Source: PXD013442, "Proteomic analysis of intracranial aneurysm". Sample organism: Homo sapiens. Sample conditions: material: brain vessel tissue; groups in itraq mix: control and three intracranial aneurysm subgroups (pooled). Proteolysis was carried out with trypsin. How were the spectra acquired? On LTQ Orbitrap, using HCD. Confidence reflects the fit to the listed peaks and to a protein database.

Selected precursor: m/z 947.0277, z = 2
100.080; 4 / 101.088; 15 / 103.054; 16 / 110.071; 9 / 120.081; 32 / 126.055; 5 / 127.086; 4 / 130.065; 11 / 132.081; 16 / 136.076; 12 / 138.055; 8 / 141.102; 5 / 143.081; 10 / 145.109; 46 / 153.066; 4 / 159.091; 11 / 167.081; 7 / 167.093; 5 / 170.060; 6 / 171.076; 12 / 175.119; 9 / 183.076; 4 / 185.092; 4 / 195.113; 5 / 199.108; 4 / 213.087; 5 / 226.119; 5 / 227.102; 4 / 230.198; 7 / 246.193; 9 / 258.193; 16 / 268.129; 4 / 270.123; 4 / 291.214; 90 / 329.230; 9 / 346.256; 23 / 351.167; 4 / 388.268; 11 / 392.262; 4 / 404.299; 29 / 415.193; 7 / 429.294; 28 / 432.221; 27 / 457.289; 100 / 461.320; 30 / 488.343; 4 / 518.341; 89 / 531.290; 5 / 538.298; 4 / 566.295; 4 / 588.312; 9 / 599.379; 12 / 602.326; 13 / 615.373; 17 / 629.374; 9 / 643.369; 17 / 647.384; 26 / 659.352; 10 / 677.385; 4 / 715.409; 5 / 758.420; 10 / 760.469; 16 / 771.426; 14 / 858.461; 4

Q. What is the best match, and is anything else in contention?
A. (+144.10)-IAQWQSFQLEGGLK(+144.10)
Reliability: 99%
Alternative assignments: none in contention

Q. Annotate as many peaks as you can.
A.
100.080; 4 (unassigned) / 101.088; 15 (unassigned) / 103.054; 16 (unassigned) / 110.071; 9 (unassigned) / 120.081; 32 (imm F) / 126.055; 5 (unassigned) / 127.086; 4 (unassigned) / 130.065; 11 (unassigned) / 132.081; 16 (unassigned) / 136.076; 12 (unassigned) / 138.055; 8 (unassigned) / 141.102; 5 (unassigned) / 143.081; 10 (unassigned) / 145.109; 46 (tag ion) / 153.066; 4 (unassigned) / 159.091; 11 (imm W) / 167.081; 7 (unassigned) / 167.093; 5 (unassigned) / 170.060; 6 (unassigned) / 171.076; 12 (unassigned) / 175.119; 9 (unassigned) / 183.076; 4 (unassigned) / 185.092; 4 (unassigned) / 195.113; 5 (unassigned) / 199.108; 4 (unassigned) / 213.087; 5 (unassigned) / 226.119; 5 (unassigned) / 227.102; 4 (unassigned) / 230.198; 7 (a1) / 246.193; 9 (unassigned) / 258.193; 16 (b1) / 268.129; 4 (unassigned) / 270.123; 4 (unassigned) / 291.214; 90 (y1) / 329.230; 9 (b2) / 346.256; 23 (unassigned) / 351.167; 4 (unassigned) / 388.268; 11 (unassigned) / 392.262; 4 (unassigned) / 404.299; 29 (y2) / 415.193; 7 (unassigned) / 429.294; 28 (a3) / 432.221; 27 (unassigned) / 457.289; 100 (b3) / 461.320; 30 (y3) / 488.343; 4 (unassigned) / 518.341; 89 (y4) / 531.290; 5 (unassigned) / 538.298; 4 (unassigned) / 566.295; 4 (unassigned) / 588.312; 9 (unassigned) / 599.379; 12 (unassigned) / 602.326; 13 (unassigned) / 615.373; 17 (a4) / 629.374; 9 (y5-18) / 643.369; 17 (b4) / 647.384; 26 (y5) / 659.352; 10 (unassigned) / 677.385; 4 (unassigned) / 715.409; 5 (unassigned) / 758.420; 10 (unassigned) / 760.469; 16 (y6) / 771.426; 14 (b5) / 858.461; 4 (b6)

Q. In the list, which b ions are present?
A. b1, b2, b3, b4, b5 and b6.

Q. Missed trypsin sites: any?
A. It has none.

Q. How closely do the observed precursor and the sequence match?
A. Taking 947.0273 as the calculated m/z, the error equals +0.5 ppm.

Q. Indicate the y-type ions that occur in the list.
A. y1, y2, y3, y4, y5 and y6.